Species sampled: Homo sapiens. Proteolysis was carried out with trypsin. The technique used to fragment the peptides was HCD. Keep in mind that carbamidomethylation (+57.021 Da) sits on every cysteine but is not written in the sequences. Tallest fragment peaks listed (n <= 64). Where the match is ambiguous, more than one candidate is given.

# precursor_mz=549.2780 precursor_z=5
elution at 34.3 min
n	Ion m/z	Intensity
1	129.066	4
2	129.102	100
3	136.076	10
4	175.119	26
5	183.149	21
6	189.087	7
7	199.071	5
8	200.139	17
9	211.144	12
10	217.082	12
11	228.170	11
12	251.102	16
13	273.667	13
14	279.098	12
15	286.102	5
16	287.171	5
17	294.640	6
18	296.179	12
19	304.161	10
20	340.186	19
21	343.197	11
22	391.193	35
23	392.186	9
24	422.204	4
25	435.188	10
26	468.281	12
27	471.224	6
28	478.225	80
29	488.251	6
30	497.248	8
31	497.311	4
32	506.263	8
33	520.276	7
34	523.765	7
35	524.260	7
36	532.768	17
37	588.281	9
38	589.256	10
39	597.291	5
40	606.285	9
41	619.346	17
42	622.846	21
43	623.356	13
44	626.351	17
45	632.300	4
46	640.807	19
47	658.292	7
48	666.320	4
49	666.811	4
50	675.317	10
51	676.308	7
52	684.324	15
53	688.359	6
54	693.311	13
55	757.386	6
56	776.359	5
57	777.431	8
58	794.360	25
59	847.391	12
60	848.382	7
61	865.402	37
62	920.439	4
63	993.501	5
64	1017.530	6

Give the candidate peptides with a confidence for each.
VKDYISAKPLEMSSEAKATSQSSER
How sure: confident, 98%

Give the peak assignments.
478.23: y4
865.40: y8
391.19: y3
175.12: y1
794.36: y7
622.85: b11^2
640.81: y12^2
340.19: internal PLE
619.35: b5
532.77: y10^2
200.14: internal AK
251.10: internal DY-CO
684.32: y13^2
693.31: y6
211.14: b2-NH3
279.10: internal DY
468.28: internal KPLE
847.39: y8-H2O
217.08: internal SE
228.17: b2
343.20: b3
136.08: imm Y
304.16: y2
589.26: y5-NH3
588.28: y5-H2O
606.29: y5
506.26: b4
497.25: y9^2
848.38: y8-NH3
524.26: y10-NH3^2
189.09: internal TS
520.28: internal KDYI
523.77: y10-H2O^2
294.64: y5-H2O^2
688.36: b12^2
488.25: b13^3
471.22: internal PLEM
199.07: internal SE-H2O
776.36: y7-H2O
287.17: internal SAK
993.50: y9
597.29: y11^2
632.30: y12-NH3^2